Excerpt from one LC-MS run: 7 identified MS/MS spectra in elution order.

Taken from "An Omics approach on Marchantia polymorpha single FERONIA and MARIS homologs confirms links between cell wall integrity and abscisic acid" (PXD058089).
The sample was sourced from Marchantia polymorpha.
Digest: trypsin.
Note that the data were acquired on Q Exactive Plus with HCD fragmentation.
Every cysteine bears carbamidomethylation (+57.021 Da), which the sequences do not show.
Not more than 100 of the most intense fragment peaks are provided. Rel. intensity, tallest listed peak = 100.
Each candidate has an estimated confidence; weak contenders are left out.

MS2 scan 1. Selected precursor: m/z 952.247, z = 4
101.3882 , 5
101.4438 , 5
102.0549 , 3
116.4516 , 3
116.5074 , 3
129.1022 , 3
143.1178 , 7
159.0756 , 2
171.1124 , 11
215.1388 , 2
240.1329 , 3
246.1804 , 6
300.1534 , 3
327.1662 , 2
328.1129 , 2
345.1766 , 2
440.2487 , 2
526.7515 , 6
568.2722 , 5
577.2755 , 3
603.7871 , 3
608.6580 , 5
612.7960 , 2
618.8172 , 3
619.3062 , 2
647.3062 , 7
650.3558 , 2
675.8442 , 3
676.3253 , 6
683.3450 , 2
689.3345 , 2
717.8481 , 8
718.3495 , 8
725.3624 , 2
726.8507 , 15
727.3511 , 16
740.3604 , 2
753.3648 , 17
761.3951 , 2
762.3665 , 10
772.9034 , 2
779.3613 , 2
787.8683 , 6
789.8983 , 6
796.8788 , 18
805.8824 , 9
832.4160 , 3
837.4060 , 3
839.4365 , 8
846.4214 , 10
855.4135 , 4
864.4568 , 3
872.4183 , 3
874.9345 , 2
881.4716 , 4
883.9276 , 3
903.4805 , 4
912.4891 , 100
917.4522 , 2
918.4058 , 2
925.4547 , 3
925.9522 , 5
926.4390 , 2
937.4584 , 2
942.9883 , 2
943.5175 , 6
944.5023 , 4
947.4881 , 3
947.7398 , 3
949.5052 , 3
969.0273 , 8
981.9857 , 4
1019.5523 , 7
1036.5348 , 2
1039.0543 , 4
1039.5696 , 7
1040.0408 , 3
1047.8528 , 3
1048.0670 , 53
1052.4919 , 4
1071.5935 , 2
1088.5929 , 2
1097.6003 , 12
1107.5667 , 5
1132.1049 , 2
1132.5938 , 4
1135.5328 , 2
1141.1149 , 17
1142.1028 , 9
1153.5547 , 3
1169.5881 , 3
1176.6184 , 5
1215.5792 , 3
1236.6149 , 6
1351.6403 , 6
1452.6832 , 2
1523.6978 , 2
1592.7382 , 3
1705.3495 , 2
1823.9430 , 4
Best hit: GLEPPRVEASAEDTASVGTIPPVSKDEKPTEAAVEVK via the M+2 peak
Posterior probability: 99%
Modifications: none
Residues whose order the peaks leave open: G1-L2, P4-R6, V7-A9, P21-E27, P29-E35, V36-K37
Peak identities:
102.0549 → E immonium
129.1022 → y1-H2O
143.1178 → a2
159.0756 → internal-AS
171.1124 → b2
215.1388 → internal-TI
246.1804 → y2
300.1534 → b3
345.1766 → internal-SVGT
608.6580 → y17+++
618.8172 → b12++
650.3558 → b6
676.3253 → b13++
717.8481 → b14-H2O++
718.3495 → b14-H2O++ M+1
726.8507 → b14++
727.3511 → b14++ M+1
753.3648 → b15-H2O++
762.3665 → b15++
796.8788 → b16-H2O++
805.8824 → b16++
846.4214 → b17-H2O++
855.4135 → b17++
874.9345 → b18-H2O++
883.9276 → b18++
903.4805 → y17-H2O++
912.4891 → y17++
925.4547 → b19-H2O++
925.9522 → b19-NH3++
943.5175 → y9
947.4881 → prec-NH3++++
947.7398 → prec-NH3++++ M+1
949.5052 → b9
969.0273 → y18++
981.9857 → b20-H2O++
1019.5523 → y19++
1036.5348 → b10
1039.0543 → y20-H2O++
1048.0670 → y20++
1071.5935 → y10
1088.5929 → y21-H2O++
1097.6003 → y21++
1107.5667 → b11
1132.1049 → y22-H2O++
1132.5938 → y22-NH3++
1141.1149 → y22++
1176.6184 → y23++
1236.6149 → b12
1351.6403 → b13
1452.6832 → b14
1592.7382 → b16-H2O
1823.9430 → y17

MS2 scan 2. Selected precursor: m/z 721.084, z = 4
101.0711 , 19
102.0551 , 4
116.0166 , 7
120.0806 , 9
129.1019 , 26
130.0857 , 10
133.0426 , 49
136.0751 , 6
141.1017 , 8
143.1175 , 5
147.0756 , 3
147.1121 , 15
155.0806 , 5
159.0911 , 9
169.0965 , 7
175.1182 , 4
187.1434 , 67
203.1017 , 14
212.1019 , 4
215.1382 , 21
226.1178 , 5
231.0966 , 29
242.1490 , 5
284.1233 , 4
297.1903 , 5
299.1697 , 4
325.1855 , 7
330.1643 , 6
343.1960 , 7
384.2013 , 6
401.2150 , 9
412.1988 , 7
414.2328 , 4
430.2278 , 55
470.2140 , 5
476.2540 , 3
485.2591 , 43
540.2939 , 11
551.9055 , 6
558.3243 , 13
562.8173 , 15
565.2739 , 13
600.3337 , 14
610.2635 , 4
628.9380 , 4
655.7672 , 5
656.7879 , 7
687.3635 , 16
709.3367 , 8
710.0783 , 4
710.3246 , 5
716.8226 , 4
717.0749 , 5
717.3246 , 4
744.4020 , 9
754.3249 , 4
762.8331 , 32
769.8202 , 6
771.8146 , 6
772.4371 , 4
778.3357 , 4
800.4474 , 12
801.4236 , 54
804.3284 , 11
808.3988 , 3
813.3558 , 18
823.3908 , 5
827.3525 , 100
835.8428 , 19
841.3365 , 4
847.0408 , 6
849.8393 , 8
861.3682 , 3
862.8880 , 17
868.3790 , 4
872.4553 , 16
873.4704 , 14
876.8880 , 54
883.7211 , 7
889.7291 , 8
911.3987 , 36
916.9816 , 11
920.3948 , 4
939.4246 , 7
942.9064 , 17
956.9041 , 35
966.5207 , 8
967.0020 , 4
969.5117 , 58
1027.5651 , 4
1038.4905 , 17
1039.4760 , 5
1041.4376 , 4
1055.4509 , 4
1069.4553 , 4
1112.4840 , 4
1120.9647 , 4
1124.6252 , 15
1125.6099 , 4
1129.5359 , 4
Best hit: TLQAVQYVQENPDEVCPAGWKPGEK + a calcium ion in place of two protons (+37.947 Da) (site open)
Posterior probability: 90%
Peak identities:
101.0711 → Q immonium
102.0551 → E immonium
129.1019 → y1-H2O
130.0857 → y1-NH3
133.0426 → C(cam) immonium
136.0751 → Y immonium
147.1121 → y1
159.0911 → W immonium
187.1434 → a2
215.1382 → b2
226.1178 → internal-PAG
284.1233 → internal-PGE
299.1697 → internal-QAV
325.1855 → b3-H2O
343.1960 → b3
401.2150 → y7++
412.1988 → internal-PAGW
414.2328 → b4
430.2278 → y4
476.2540 → y9-H2O++
485.2591 → y9++
540.2939 → internal-PAGWK
558.3243 → y5
565.2739 → y10++
716.8226 → prec-NH3++++
717.0749 → prec-NH3++++ M+1
717.3246 → prec-NH3++++ M+2
744.4020 → y6
801.4236 → y7
847.0408 → y22+++
872.4553 → y8
889.7291 → y23+++
969.5117 → y9
1129.5359 → y10

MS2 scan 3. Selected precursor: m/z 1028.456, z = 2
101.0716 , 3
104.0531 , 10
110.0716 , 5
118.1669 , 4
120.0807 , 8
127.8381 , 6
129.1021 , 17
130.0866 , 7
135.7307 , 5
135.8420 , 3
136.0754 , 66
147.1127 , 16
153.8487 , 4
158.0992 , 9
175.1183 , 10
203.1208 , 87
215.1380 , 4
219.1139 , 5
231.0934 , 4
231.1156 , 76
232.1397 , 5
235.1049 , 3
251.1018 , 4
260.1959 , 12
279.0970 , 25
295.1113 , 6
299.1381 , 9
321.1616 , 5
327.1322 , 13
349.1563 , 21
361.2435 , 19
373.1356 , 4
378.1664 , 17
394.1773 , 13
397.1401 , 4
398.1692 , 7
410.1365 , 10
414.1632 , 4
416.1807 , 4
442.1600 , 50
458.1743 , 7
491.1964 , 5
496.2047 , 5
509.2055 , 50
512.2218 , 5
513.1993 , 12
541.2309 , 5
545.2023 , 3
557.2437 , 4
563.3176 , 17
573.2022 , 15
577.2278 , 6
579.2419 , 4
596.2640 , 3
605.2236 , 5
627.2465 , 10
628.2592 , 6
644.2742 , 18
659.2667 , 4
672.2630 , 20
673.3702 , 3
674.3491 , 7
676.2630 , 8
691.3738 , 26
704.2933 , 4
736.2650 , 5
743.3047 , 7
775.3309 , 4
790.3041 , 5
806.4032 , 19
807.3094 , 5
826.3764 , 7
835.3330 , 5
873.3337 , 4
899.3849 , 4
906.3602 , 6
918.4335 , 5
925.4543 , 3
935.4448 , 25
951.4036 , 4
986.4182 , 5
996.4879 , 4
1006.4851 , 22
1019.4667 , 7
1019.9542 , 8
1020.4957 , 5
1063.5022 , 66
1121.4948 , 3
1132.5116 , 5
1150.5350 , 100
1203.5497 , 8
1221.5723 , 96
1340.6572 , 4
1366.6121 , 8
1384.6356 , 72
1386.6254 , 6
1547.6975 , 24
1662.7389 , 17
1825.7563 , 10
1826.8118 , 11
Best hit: MVYDYYASGAEDQW[Oxidation]TLK
Posterior probability: 90%
Modifications: oxidation on W14
Residues whose order the peaks leave open: M1-V2
Peak identities:
101.0716 → Q immonium
104.0531 → M immonium
129.1021 → y1-H2O
130.0866 → y1-NH3
136.0754 → Y immonium
147.1127 → y1
203.1208 → a2
215.1380 → internal-TL
231.1156 → b2
235.1049 → internal-YA
251.1018 → internal-YD-CO
260.1959 → y2
279.0970 → internal-YD
299.1381 → internal-YY-CO
327.1322 → internal-YY
361.2435 → y3
373.1356 → internal-EDQ
378.1664 → internal-VYD
394.1773 → b3
398.1692 → internal-YYA
442.1600 → internal-YDY
491.1964 → b4-H2O
509.2055 → b4
513.1993 → internal-DYYA
541.2309 → internal-VYDY
563.3176 → y4
605.2236 → internal-YDYY
644.2742 → a5
672.2630 → b5
673.3702 → y5-H2O
674.3491 → y5-NH3
691.3738 → y5
806.4032 → y6
835.3330 → b6
906.3602 → b7
935.4448 → y7
1006.4851 → y8
1063.5022 → y9
1150.5350 → y10
1221.5723 → y11
1366.6121 → y12-H2O
1384.6356 → y12
1547.6975 → y13
1662.7389 → y14

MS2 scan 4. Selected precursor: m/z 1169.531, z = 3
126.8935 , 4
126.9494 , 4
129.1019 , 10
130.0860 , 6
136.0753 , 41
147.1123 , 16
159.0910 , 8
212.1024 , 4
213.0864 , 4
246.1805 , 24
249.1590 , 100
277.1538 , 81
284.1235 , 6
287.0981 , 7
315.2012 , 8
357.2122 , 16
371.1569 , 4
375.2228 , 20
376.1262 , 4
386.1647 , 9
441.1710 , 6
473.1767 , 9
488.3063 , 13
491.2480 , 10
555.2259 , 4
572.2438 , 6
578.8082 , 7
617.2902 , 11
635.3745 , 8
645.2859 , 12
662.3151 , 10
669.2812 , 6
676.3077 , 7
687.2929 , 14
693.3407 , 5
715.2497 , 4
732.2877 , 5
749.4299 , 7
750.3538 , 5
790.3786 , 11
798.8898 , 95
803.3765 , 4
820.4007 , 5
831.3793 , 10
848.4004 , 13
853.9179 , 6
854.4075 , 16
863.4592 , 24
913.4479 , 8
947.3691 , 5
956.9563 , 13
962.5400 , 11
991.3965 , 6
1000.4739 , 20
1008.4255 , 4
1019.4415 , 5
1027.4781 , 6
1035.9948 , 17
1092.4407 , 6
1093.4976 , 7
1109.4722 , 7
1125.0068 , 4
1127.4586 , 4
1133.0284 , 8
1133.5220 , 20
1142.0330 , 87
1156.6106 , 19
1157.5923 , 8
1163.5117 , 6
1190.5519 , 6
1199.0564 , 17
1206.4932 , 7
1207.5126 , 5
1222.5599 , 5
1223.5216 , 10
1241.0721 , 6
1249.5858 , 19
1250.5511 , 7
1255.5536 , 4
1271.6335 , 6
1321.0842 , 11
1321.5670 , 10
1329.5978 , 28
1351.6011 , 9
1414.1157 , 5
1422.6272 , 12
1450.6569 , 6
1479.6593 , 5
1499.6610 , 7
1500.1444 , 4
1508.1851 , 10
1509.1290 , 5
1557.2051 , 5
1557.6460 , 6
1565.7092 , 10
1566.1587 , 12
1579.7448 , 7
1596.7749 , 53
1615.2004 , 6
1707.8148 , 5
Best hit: YIVDGNWCTNPDASSTQPNNDGHVNNFIEVK via the M+1 peak
Posterior probability: 99%
Modifications: only the fixed ones
Residues whose order the peaks leave open: Y1-I2, V3-D4, T16-Q17, G22-H23
Peak identities:
129.1019 → y1-H2O
130.0860 → y1-NH3
136.0753 → Y immonium
147.1123 → y1
159.0910 → W immonium
212.1024 → internal-NP
213.0864 → internal-PD
246.1805 → y2
249.1590 → a2
277.1538 → b2
284.1235 → internal-PDA
287.0981 → internal-DGN
357.2122 → y3-H2O
371.1569 → internal-PDAS
375.2228 → y3
376.1262 → internal-CTN
386.1647 → internal-VDGN
441.1710 → internal-PNND
473.1767 → internal-DGNW
488.3063 → y4
491.2480 → b4
578.8082 → y10++
635.3745 → y5
645.2859 → b6-NH3
662.3151 → b6
693.3407 → y12++
749.4299 → y6
750.3538 → y13++
790.3786 → y14-NH3++
798.8898 → y14++
820.4007 → a7
831.3793 → b7-NH3
848.4004 → b7
853.9179 → y15-H2O++
854.4075 → y15-NH3++
863.4592 → y7
913.4479 → y16++
956.9563 → y17++
962.5400 → y8
991.3965 → b8-NH3
1000.4739 → y18++
1008.4255 → b8
1027.4781 → y19-NH3++
1035.9948 → y19++
1092.4407 → b9-NH3
1093.4976 → y20++
1109.4722 → b9
1133.0284 → y21-H2O++
1133.5220 → y21-NH3++
1142.0330 → y21++
1156.6106 → y10
1163.5117 → prec-NH3+++
1190.5519 → y22-NH3++
1199.0564 → y22++
1206.4932 → b10-NH3
1223.5216 → b10
1241.0721 → y23-NH3++
1249.5858 → y23++
1271.6335 → y11
1321.0842 → y24-NH3++
1329.5978 → y24++
1414.1157 → y25-NH3++
1422.6272 → y25++
1479.6593 → y26++
1499.6610 → y27-NH3++
1508.1851 → y27++
1557.6460 → b28-NH3++
1566.1587 → b28++
1579.7448 → y14-NH3
1596.7749 → y14
1615.2004 → y29++
1707.8148 → y15-NH3

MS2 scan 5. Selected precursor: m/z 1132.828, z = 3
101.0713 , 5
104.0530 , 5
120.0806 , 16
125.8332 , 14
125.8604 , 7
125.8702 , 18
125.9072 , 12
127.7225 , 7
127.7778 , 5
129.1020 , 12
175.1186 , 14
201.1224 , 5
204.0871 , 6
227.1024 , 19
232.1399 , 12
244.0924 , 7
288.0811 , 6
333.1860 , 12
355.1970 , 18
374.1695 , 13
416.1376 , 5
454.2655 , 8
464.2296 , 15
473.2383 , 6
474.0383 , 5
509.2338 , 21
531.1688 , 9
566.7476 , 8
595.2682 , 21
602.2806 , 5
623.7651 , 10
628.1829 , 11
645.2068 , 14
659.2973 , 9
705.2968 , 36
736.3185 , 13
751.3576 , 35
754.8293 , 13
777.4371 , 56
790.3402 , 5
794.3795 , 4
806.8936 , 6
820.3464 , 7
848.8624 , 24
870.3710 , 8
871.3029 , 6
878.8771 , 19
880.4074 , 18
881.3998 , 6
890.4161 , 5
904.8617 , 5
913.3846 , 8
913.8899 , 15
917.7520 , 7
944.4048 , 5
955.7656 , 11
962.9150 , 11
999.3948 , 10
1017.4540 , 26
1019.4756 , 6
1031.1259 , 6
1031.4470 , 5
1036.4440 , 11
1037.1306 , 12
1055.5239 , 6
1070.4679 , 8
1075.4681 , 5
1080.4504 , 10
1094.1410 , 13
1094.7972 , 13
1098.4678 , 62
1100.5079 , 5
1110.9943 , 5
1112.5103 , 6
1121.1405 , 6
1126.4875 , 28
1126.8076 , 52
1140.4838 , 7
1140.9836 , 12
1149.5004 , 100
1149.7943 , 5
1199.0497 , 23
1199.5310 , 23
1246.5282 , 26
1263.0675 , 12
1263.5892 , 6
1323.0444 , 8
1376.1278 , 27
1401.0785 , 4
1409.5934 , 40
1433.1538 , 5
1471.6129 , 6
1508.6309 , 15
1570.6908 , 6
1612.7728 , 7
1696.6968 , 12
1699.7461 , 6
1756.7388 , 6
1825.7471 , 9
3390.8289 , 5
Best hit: DGDQDNPEKVPEFVEGMVYNDHEGVMMTGR via the M+1 peak
Posterior probability: 99%
Modifications: none
Residues whose order the peaks leave open: G2-D3, P7-E8, P11-E12, G24-V25
Peak identities:
101.0713 → Q immonium
104.0530 → M immonium
120.0806 → F immonium
175.1186 → y1
227.1024 → internal-PE
232.1399 → y2
244.0924 → internal-DQ
288.0811 → b3
333.1860 → y3
355.1970 → internal-PEK
374.1695 → internal-PEF
416.1376 → b4
454.2655 → internal-PEKV
464.2296 → y4
473.2383 → internal-VPEF
509.2338 → y9++
531.1688 → b5
566.7476 → y10++
595.2682 → y5
602.2806 → internal-PEFVE
623.7651 → y11++
628.1829 → b6-NH3
645.2068 → b6
659.2973 → internal-PEFVEG
705.2968 → y12++
736.3185 → b13++
751.3576 → y7
754.8293 → y13++
820.3464 → y14++
848.8624 → y15++
870.3710 → b16-NH3++
871.3029 → b8
878.8771 → b16++
880.4074 → y8
904.8617 → y16-NH3++
913.3846 → y16++
913.8899 → y16++ M+1
944.4048 → b17++
962.9150 → y17++
999.3948 → b9
1017.4540 → y9
1036.4440 → y18++
1070.4679 → a10
1075.4681 → b19++
1080.4504 → b10-H2O
1094.1410 → y29+++
1098.4678 → b10
1126.4875 → prec-H2O+++
1126.8076 → prec-NH3+++
1140.4838 → y20-H2O++
1140.9836 → y20-NH3++
1149.5004 → y20++
1199.0497 → y21++
1246.5282 → y11
1263.0675 → y22++
1323.0444 → b23++
1376.1278 → y24++
1401.0785 → b25++
1409.5934 → y12
1433.1538 → y25++
1471.6129 → b13
1570.6908 → b14
1696.6968 → y15
1699.7461 → b15
1756.7388 → b16
1825.7471 → y16

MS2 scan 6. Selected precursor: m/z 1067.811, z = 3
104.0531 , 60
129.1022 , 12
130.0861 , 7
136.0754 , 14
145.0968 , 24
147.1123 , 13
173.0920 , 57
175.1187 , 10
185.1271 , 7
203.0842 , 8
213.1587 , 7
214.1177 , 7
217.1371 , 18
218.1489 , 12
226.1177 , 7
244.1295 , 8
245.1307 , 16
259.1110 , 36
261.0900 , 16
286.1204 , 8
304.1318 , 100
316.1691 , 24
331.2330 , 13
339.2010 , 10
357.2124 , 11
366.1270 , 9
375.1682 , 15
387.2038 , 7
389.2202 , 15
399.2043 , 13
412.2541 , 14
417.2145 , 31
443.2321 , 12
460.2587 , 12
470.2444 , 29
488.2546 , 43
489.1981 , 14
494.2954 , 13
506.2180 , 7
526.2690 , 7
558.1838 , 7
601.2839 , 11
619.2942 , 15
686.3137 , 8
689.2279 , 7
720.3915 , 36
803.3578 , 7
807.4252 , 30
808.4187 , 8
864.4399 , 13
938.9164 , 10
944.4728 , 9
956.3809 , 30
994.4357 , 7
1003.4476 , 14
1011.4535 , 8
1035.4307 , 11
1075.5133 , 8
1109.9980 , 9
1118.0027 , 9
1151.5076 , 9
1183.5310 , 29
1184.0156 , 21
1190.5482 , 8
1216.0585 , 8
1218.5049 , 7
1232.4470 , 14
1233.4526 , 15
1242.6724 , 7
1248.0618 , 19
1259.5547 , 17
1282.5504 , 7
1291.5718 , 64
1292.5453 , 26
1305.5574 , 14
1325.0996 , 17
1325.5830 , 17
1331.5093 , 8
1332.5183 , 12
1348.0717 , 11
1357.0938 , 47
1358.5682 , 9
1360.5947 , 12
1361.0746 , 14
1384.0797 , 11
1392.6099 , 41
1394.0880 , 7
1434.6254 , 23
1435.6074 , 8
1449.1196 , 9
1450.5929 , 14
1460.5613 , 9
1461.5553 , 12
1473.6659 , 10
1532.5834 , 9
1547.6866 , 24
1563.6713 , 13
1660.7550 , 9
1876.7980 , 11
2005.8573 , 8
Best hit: TAMLAMSEM[Oxidation]NVESEIIEDDMHSPEYLAK via the M+1 peak
Posterior probability: 99%
Modifications: oxidation on M9
Residues whose order the peaks leave open: T1-A2, N10-V11, E12-I15, P23-E24
Peak identities:
104.0531 → M immonium
129.1022 → y1-H2O
130.0861 → y1-NH3
136.0754 → Y immonium
145.0968 → a2
147.1123 → y1
173.0920 → b2
185.1271 → internal-LA
203.0842 → internal-AM
214.1177 → internal-NV
217.1371 → internal-ML-CO
218.1489 → y2
245.1307 → internal-ML
286.1204 → b3-H2O
304.1318 → b3
316.1691 → internal-AML
331.2330 → y3
387.2038 → internal-AMLA
389.2202 → a4
399.2043 → b4-H2O
417.2145 → b4
460.2587 → a5
470.2444 → b5-H2O
488.2546 → b5
494.2954 → y4
601.2839 → b6-H2O
619.2942 → b6
720.3915 → y6
807.4252 → y7
944.4728 → y8
994.4357 → y17-H2O++
1003.4476 → y17++
1075.5133 → y9
1109.9980 → y19++
1183.5310 → y20++
1190.5482 → y10
1248.0618 → y21++
1282.5504 → y22-H2O++
1291.5718 → y22++
1305.5574 → y11
1348.0717 → y23-H2O++
1357.0938 → y23++
1360.5947 → y24-CH4SO++
1384.0797 → y24-NH3++
1392.6099 → y24++
1434.6254 → y12
1435.6074 → b25++
1449.1196 → y25++
1547.6866 → y13

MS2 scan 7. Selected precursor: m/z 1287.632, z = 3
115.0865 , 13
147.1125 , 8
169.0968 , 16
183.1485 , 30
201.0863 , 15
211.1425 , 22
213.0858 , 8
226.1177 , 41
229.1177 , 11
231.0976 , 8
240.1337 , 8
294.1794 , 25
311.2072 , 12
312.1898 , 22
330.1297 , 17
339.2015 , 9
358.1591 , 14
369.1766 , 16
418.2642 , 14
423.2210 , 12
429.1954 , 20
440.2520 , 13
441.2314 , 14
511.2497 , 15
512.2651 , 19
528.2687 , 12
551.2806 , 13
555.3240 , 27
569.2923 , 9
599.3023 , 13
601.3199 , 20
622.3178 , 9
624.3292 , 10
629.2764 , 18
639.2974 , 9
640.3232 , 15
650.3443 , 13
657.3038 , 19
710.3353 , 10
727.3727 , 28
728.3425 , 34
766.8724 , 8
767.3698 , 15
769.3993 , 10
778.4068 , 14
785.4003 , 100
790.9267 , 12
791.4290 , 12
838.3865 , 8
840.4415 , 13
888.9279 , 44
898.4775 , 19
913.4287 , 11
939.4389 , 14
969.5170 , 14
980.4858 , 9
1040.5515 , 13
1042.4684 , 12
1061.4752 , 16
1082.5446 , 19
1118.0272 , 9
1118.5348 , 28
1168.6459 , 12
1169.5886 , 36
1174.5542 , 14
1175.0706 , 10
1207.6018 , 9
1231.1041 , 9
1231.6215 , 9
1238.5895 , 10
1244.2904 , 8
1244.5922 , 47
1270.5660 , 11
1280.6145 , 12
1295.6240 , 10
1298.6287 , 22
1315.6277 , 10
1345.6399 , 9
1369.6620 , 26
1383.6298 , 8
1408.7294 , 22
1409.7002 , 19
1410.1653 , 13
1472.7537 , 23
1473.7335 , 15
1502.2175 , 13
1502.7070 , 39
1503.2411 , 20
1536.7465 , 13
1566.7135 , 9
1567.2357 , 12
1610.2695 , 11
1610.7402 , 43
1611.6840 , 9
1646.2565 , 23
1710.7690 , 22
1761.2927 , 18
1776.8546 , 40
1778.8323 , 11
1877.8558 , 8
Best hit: GAPLTEASEGQ[Deamidated]EVELILDETPFYAESGGQIGDHGTIK via the M+1 peak
Posterior probability: 85%
Modifications: deamidation on Q11
Residues whose order the peaks leave open: G1-A2, E12-V13, D18-E19, P21-F22, G27-Q29, I30-D32, G34-I36
Peak identities:
147.1125 → y1
169.0968 → internal-AP
183.1485 → internal-PL-CO
201.0863 → internal-EA
211.1425 → internal-PL
213.0858 → internal-TE-H2O
226.1177 → b3
229.1177 → internal-EV
231.0976 → internal-TE
294.1794 → internal-PLT-H2O
311.2072 → a4
312.1898 → internal-PLT
339.2015 → b4
358.1591 → internal-Q[Deamidated]EV
418.2642 → y4
440.2520 → b5
441.2314 → internal-PLTE
551.2806 → b6-H2O
555.3240 → y5
569.2923 → b6
599.3023 → internal-PLTEAS
622.3178 → b7-H2O
640.3232 → b7
710.3353 → y7-NH3
727.3727 → b8
766.8724 → y15++
767.3698 → y15++ M+1
838.3865 → b9-H2O
840.4415 → y8
888.9279 → y17++
913.4287 → b10
939.4389 → y18++
1042.4684 → b11
1061.4752 → y20++
1082.5446 → y11
1118.0272 → y21++
1118.5348 → y21++ M+1
1169.5886 → y12
1174.5542 → y22++
1231.1041 → y23++
1244.5922 → y35+++
1270.5660 → b13
1280.6145 → y13-H2O
1295.6240 → y24++
1298.6287 → y13
1369.6620 → y14
1409.7002 → y26++
1502.7070 → y28++
1567.2357 → y29++
1610.7402 → y30++
1646.2565 → y31++
1710.7690 → y32++
1761.2927 → y33++
1776.8546 → y17